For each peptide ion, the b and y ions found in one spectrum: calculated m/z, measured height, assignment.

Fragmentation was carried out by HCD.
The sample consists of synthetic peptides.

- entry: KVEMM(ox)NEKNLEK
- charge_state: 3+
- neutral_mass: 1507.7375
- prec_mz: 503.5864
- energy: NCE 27
[503.28,100] y4+
[147.11,38] y1+
[488.25,26] b4+
[276.16,21] y2+
[690.83,18] y11++
[576.77,16] y9++
[389.24,13] y3+
[641.29,13] y10++
[874.46,13] y7+
[617.30,12] b10++
[357.21,11] b3+
[635.29,10] b5+
[511.25,9] y8++
[681.82,9] b11++
[560.76,7] b9++
[228.17,5] b2+
[1021.50,5] y8+
[318.15,4] b5++
[631.38,4] y5+
$$$$

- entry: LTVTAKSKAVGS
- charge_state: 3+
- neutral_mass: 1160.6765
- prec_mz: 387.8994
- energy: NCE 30
[424.75,100] y9++
[524.80,75] y11++
[474.28,49] y10++
[848.48,49] y9+
[548.30,38] y6+
[676.40,29] y7+
[747.44,27] y8+
[163.07,26] y2+
[106.05,22] y1+
[215.14,22] b2+
[374.22,17] y8++
[338.70,14] y7++
[415.26,10] b8++
[461.27,10] y5+
[262.14,7] y3+
[486.29,5] b5+
[333.18,3] y4+
$$$$

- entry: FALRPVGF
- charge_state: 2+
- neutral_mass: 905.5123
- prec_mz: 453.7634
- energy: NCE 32
[166.09,100] y1+
[688.41,92] y6+
[759.45,85] y7+
[219.11,20] b2+
[223.11,20] y2+
[741.44,20] b7+
[575.33,15] y5+
[684.42,13] b6+
[419.23,12] y4+
$$$$

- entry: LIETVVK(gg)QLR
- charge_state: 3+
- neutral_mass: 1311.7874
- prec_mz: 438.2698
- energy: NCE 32
[658.40,100] y4+
[757.47,77] y5+
[416.26,59] y3+
[856.54,30] y6+
[227.18,27] b2+
[175.12,24] y1+
[288.20,22] y2+
[379.24,22] y5++
[957.58,21] y7+
[428.77,8] y6++
[329.70,7] y4++
[457.27,6] b4+
[1086.63,5] y8+
[356.22,4] b3+
[479.30,4] y7++
[556.33,2] b5+
$$$$

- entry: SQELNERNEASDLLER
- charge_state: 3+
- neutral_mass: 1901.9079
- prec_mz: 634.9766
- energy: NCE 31
[844.42,100] y14++
[779.89,41] y13++
[216.10,39] b2+
[723.35,31] y12++
[345.14,14] b3+
[732.39,14] y6+
[530.33,12] y4+
[803.43,10] y7+
[601.81,8] y10++
[666.33,8] y11++
[175.12,5] y1+
[645.36,5] y5+
[417.25,4] y3+
[304.16,2] y2+
[458.22,2] b4+
[550.75,2] b9++
[932.47,2] y8+
$$$$

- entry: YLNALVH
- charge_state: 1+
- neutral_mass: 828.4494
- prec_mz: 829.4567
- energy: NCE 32
[462.23,100] b4+
[156.08,79] y1+
[255.15,68] y2+
[391.20,57] b3+
[575.32,35] b5+
[277.15,19] b2+
[368.23,17] y3+
[439.27,14] y4+
[553.31,10] y5+
[674.39,10] b6+
$$$$

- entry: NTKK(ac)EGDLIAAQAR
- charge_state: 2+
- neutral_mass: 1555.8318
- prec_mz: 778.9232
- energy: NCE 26
[671.38,100] y12++
[1043.55,91] y10+
[1213.65,87] y11+
[914.51,46] y9+
[516.29,39] y5+
[721.90,33] y13++
[643.34,32] b5+
[742.46,31] y7+
[514.30,29] b4+
[629.37,23] y6+
[445.25,20] y4+
[344.19,9] b3+
[1341.75,9] y12+
[246.16,8] y2+
[857.48,8] y8+
[216.10,6] b2+
[815.39,6] b7+
$$$$

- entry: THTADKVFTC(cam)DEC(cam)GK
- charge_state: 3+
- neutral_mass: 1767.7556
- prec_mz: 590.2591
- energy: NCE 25
[765.83,100] y13++
[239.11,43] b2+
[715.31,14] y12++
[869.31,14] y7+
[1016.38,14] y8+
[768.27,9] y6+
[340.16,6] b3+
[377.20,5] b7++
[450.73,5] b8++
[508.69,5] y8++
[493.21,4] y4+
[608.23,4] y5+
[638.78,4] b11++
[654.32,4] b6+
[364.16,3] y3+
[435.16,3] y7++
[526.23,3] b5+
[581.27,3] b10++
[622.28,3] y10++
[679.79,3] y11++
[753.39,3] b7+
[1115.45,3] y9+
[501.26,2] b9++
[558.23,2] y9++
$$$$

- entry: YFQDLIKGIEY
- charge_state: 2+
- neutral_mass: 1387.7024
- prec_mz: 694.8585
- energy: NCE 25
[1078.59,100] b9+
[950.52,51] y8+
[182.08,49] y1+
[311.14,47] b2+
[609.32,45] y5+
[722.41,37] y6+
[1207.64,27] b10+
[539.79,24] y9++
[667.31,23] b5+
[835.49,20] y7+
[439.20,19] b3+
[780.39,19] b6+
[965.51,18] b8+
[554.22,17] b4+
[604.32,13] b10++
[613.33,9] y10++
[1225.65,8] y10+
[483.26,4] b8++
[481.23,3] y4+
[908.49,3] b7+
$$$$